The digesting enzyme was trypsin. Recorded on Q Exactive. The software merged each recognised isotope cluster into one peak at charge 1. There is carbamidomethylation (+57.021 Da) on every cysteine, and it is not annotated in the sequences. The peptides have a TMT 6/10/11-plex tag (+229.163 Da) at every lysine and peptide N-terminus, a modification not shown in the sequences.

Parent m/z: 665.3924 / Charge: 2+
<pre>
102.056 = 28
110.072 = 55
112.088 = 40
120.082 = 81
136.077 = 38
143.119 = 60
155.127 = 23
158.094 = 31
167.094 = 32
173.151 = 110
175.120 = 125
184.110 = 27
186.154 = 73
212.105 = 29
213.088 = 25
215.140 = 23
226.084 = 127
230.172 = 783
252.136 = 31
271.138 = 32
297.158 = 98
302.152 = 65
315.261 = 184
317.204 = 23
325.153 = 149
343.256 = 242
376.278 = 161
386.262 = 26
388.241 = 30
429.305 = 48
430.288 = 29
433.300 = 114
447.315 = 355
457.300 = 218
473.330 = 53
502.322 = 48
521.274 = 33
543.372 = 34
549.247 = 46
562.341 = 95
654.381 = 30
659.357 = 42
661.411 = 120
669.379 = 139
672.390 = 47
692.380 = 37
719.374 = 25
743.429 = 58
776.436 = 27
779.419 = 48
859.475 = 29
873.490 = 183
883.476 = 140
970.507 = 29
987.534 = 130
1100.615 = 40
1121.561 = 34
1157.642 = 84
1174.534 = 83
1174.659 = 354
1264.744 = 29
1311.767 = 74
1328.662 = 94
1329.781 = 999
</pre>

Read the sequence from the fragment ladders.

Charge 2+ and m/z 665.3924 put the neutral mass of the precursor at 1328.770 Da.

y series | from C-terminus | start H2O + H+ (19.018):
y1 376.278: +357.260 = K(+229.16)
y2 447.315: +71.037 = A
y3 562.341: +115.026 = D
y4 661.411: +99.070 = V
y5 776.436: +115.025 = D
y6 873.490: +97.054 = P
y7 987.534: +114.044 = N
Step from the final y ion to the whole peptide (MH+): 342.24 = L/I with the terminal +229.16

b ladder, read from the N-terminal end, beginning with a proton (1.007):
b1 343.256: +342.249 = L/I with the terminal +229.16
b2 457.300: +114.044 = N
b4 669.379: +212.079 = possibly D + P (order not shown)
b6 883.476: +214.097 = possibly D + V (order not shown)
Going from the last b ion to the whole peptide (MH+ minus water): 428.29 = possibly A + K(+229.16) (order not shown)

It matches INPDVDAK, which is 1328.771 Da by calculation. The steps do not tell L from I, so the letters chosen there are not shown by the ladders.

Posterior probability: 99%
Fragment annotation:
m/z 230.172: tag ion
m/z 315.261: a1
m/z 343.256: b1
m/z 376.278: y1
m/z 429.305: a2
m/z 430.288: y2-17
m/z 447.315: y2
m/z 457.300: b2
m/z 562.341: y3
m/z 661.411: y4
m/z 669.379: b4
m/z 776.436: y5
m/z 873.490: y6
m/z 883.476: b6
m/z 970.507: y7-17
m/z 987.534: y7
m/z 1329.781: prec